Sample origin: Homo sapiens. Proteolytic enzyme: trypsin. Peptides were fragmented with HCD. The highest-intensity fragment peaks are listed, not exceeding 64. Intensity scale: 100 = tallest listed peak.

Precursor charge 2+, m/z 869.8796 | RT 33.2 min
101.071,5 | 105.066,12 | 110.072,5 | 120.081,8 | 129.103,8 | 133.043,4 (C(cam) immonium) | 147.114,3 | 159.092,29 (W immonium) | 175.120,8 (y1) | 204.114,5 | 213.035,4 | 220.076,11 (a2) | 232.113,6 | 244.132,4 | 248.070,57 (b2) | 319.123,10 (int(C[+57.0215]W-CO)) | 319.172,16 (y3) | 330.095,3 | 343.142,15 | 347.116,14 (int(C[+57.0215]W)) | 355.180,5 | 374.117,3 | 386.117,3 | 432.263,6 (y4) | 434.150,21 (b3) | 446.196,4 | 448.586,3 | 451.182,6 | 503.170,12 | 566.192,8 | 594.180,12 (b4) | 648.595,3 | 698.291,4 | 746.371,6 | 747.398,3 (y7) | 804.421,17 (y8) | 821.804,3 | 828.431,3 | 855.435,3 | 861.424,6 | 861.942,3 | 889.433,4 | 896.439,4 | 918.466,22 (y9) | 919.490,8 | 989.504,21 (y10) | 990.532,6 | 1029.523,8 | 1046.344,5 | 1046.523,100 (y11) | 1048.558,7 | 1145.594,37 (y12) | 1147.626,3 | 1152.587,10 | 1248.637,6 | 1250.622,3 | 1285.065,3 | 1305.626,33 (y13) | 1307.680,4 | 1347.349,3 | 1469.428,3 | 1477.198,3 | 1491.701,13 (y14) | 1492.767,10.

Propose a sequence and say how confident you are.
* SC[+57.0215]WC[+57.0215]VGANGSEVLGSR	99%

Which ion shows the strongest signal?
m/z 1046.523 = y11; the last 11 residues (GANGSEVLGSR), charge 1+.

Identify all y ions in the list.
y1, y3, y4, y7, y8, y9, y10, y11, y12, y13 and y14.

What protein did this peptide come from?
Thyroglobulin (TG, P01266), residues 69 to 84.

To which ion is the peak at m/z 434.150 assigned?
The signal at m/z 434.150 corresponds to b3, namely the first 3 residues (SCW), charge 1+.